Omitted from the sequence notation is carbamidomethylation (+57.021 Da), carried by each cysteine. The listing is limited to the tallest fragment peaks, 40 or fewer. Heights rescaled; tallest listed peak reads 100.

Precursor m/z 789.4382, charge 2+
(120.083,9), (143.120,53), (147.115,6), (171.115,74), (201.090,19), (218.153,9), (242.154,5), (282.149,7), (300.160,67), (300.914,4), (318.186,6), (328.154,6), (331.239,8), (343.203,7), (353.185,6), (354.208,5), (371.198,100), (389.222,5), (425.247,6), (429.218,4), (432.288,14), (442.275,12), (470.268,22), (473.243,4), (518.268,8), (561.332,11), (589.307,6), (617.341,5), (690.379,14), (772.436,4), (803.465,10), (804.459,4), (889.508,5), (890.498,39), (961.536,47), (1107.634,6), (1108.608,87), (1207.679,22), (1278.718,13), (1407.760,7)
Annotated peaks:
- 147.115: y1
- 218.153: y2
- 331.239: y3
- 432.288: y4
- 561.332: y5
- 690.379: y6
- 803.465: y7
- 890.498: y8
- 961.536: y9
- 1108.608: y10
- 1207.679: y11
- 1278.718: y12
- 1407.760: y13
- 171.115: b2
- 300.160: b3
- 371.198: b4
- 470.268: b5
- 617.341: b6
- 282.149: b3-H2O
- 353.185: b4-H2O
- 143.120: a2
- 343.203: a4
- 442.275: a5
- 201.090: int. EA
- 318.186: int. AVF
- 389.222: int. AVFA
- 120.083: imm F
First choice: AVEAVFASIQ[Deamidated]ETLAK
Posterior probability: 0.99
Close rivals: nothing close
Formula: C71H116N16O24
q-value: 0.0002
Protein match: HU family DNA-binding protein (hbs, A0A1D2JWY2)
Position in protein: 25-39
Protein's organism: Brochothrix thermosphacta
Residues the ladder does not order: A1-V2

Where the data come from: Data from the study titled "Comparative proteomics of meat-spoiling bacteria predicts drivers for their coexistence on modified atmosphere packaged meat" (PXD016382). Experimental condition: material: bacterial cells; medium: meat simulation medium; time: exponential growth phase. Protease: trypsin. Peptides were fragmented with HCD and the spectra were recorded on Q Exactive HF-X.